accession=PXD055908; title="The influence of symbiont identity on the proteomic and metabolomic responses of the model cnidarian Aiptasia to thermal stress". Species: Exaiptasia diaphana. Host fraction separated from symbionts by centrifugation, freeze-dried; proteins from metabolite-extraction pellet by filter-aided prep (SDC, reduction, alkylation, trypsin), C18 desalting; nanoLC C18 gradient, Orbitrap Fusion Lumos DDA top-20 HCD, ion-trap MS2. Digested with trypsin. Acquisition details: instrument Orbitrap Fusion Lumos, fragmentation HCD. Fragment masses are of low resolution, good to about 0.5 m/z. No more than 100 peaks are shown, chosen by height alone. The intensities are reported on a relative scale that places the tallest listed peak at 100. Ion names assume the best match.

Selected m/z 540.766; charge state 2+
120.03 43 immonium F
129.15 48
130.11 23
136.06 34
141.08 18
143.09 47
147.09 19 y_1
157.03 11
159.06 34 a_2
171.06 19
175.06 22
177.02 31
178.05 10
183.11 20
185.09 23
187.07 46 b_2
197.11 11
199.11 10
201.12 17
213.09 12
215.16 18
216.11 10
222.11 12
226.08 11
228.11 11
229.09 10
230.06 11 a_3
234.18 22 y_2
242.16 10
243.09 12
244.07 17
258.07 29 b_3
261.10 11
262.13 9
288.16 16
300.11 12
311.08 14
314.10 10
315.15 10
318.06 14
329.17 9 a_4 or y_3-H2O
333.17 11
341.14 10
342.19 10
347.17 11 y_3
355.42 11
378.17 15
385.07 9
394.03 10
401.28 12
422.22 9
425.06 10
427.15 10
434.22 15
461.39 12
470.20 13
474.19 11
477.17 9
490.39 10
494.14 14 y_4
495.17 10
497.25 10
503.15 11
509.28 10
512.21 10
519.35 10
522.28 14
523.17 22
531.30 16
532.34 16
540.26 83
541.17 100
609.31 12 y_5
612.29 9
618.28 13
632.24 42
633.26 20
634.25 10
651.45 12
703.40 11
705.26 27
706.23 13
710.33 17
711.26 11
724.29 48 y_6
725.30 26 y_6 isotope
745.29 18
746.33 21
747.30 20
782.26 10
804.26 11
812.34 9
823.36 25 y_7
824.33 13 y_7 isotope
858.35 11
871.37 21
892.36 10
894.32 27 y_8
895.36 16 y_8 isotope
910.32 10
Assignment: ADAVDDFISK (secure)
Formula: C47H73N11O18
Bonds covered: 8 of 9
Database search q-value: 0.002
Protein match: Galactokinase (A0A913X628)
Residues: 440-449
Stretches of unproven order: A1-D2